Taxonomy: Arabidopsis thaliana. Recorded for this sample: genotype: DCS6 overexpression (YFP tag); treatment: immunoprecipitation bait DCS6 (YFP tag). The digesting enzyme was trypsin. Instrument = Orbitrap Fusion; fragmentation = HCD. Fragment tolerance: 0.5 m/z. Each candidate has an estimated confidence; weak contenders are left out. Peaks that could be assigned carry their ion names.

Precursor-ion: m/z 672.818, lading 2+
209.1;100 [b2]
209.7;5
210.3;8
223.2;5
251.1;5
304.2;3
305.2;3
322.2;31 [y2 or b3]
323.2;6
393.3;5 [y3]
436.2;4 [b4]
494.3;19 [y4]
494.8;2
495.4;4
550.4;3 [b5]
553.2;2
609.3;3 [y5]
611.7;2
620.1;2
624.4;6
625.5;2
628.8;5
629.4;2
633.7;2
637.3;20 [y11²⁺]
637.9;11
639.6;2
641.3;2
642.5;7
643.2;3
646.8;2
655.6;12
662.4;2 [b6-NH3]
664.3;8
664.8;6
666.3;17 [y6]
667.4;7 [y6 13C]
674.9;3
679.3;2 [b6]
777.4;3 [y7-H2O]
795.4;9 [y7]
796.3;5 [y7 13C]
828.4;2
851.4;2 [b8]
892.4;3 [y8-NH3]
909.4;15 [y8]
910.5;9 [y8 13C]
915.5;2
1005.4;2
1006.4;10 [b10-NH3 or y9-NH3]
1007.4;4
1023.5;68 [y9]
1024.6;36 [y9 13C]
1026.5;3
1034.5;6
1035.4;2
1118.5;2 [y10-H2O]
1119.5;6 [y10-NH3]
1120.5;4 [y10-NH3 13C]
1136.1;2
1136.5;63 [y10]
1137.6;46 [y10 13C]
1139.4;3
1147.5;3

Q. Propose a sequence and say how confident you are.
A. AHINNEGDTAFR
Match confidence: almost certain
Alternatives: n/a